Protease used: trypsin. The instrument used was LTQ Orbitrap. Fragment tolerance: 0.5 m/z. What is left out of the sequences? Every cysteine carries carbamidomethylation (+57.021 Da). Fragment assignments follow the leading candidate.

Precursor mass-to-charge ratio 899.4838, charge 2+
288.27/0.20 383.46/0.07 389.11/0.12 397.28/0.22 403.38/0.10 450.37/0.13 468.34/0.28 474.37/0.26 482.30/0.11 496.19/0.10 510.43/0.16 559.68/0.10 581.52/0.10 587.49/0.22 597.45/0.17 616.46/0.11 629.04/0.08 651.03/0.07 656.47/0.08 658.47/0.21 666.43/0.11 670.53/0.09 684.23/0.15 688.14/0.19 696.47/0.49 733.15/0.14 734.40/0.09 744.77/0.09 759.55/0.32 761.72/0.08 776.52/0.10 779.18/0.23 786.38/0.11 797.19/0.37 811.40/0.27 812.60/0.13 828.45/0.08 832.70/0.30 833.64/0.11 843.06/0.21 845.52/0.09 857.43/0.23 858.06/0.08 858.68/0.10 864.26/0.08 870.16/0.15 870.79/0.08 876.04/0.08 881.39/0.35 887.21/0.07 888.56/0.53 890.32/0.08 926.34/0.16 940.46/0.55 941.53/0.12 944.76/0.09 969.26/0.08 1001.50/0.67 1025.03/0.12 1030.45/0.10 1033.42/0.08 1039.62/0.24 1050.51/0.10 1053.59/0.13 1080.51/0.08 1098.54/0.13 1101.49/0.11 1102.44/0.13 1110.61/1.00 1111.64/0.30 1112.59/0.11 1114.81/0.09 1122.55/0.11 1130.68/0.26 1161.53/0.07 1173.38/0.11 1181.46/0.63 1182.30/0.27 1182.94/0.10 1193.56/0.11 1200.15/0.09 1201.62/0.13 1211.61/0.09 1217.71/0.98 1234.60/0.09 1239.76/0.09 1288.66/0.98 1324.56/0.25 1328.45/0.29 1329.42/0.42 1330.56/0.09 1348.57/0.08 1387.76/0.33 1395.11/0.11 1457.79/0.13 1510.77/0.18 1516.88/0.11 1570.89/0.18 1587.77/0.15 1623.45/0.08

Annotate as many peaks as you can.
288.27: y2, 383.46: a4, 403.38: y3, 474.37: y4, 482.30: a5, 510.43: b5, 581.52: b6, 587.49: y5, 658.47: y6, 759.55: y7, 843.06: y16²⁺, 888.56: y8, 1001.50: y9, 1039.62: b10, 1122.55: b11-H2O, 1130.68: y10, 1211.61: b12, 1217.71: y11, 1288.66: y12, 1387.76: y13, 1510.77: b15, 1516.88: y14, 1570.89: y15-NH3, 1587.77: y15

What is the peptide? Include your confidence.
1) IPAEVASEIETAIADLR, very high, 99%